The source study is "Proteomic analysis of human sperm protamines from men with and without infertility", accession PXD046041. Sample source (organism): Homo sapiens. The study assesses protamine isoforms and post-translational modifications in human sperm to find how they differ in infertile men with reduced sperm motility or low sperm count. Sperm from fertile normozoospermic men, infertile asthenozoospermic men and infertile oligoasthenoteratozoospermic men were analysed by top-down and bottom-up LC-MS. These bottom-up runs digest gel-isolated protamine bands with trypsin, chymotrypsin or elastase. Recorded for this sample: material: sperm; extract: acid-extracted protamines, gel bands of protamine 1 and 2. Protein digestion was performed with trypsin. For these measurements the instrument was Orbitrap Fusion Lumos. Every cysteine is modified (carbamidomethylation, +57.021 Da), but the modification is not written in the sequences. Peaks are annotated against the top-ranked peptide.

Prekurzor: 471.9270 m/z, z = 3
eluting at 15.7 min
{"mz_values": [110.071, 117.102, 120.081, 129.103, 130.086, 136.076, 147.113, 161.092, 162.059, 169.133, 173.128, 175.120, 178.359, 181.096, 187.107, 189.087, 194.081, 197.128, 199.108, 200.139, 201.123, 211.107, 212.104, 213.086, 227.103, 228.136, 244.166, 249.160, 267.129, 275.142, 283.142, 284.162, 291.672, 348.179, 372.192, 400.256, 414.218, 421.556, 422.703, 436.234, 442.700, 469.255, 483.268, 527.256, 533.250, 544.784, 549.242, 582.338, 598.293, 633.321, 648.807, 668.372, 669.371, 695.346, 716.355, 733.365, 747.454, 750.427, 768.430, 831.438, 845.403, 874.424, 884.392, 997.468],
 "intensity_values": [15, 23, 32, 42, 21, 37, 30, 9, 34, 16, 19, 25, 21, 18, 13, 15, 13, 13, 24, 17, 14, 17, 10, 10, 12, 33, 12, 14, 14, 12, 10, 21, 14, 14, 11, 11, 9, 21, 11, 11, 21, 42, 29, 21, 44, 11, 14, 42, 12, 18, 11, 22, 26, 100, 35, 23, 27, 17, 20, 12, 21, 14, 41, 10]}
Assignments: 175.120 y1 +R, 533.250 y4 +PNM[+15.9949], 267.129 y4++, 733.365 y6 +SL, 483.268 b4, 582.338 b5 +V, 291.672 b5++, 768.430 b7 +VS, 469.255 y4-CH4SO, 669.371 y6-CH4SO, 750.427 b7-H2O
Hits:
1) TRPQVVSLPNM[+15.9949]R	very strong
Elemental formula: C59H104N20O18S; Monoisotopic mass: 1412.7558 Da; Cleavages seen: 6 of 11; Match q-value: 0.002; Precursor neutral mass: 1412.759 Da; Order not fixed by the main ion series: T1-Q4, P9-M11